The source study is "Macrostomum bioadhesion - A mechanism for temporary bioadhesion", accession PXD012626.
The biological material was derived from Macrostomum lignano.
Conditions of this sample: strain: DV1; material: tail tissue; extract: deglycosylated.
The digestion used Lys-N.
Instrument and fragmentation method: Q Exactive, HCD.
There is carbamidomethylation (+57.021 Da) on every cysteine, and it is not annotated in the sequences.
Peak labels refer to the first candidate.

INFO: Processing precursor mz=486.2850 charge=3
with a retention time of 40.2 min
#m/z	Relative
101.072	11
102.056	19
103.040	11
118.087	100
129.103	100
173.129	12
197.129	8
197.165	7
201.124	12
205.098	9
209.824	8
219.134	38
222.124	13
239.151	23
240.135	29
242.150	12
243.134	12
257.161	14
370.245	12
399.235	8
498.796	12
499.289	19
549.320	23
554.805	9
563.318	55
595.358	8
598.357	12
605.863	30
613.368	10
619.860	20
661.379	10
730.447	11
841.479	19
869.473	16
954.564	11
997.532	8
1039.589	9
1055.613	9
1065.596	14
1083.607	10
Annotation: 101.07 [Imm-Q], 102.06 [Imm-E], 118.09 [y1], 201.12 [y2-H2O], 219.13 [y2], 239.15 [b2-H2O], 240.14 [b2-NH3], 242.15 [int QL], 243.13 [int LE], 257.16 [b2], 370.25 [b3], 399.24 [int EIR], 498.80 [b8++], 499.29 [b4], 554.81 [b9-NH3++], 563.32 [b9++], 598.36 [b5], 619.86 [b10++], 661.38 [b11-H2O++], 730.45 [y6], 841.48 [y7-H2O]
Assignment: KQLEVEIREITV (prob. 0.99)
Mods: none; Chemical formula: C64H113N17O21; Intensity explained: 59%; Bond coverage: 9 of 11; Observed mass: 1455.833 Da; Stretches of unproven order: K1-Q2, I7-R8